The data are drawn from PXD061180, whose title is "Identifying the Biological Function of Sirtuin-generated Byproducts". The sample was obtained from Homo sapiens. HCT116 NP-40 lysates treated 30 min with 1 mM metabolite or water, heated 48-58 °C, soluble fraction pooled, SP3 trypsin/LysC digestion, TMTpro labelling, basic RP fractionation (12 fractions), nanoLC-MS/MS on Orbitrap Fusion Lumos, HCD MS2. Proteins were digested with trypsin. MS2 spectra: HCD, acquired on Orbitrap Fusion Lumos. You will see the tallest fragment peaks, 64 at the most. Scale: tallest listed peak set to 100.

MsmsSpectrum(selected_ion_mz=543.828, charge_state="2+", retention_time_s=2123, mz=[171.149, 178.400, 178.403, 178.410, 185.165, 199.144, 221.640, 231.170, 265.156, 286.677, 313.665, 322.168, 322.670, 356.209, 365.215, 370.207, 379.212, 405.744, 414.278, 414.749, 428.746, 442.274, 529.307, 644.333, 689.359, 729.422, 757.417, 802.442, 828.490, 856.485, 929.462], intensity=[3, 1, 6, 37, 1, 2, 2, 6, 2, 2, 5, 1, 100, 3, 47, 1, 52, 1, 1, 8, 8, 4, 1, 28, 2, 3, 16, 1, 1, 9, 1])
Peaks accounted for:
- 231.170: y(2)
- 442.274: b(1)
- 529.307: b(2)
- 644.333: b(3)
- 757.417: b(4)
- 379.212: b(4)(2+)
- 856.485: b(5)
- 428.746: b(5)(2+)
- 370.207: b(4)-H2O(2+)
- 414.278: a(1)
- 729.422: a(4)
- 828.490: a(5)
Match: (tmtpro)-HSDIVVL
Match confidence: toss-up, 50%
Next best: (tmtpro)-HSDIVVI (toss-up, 50%)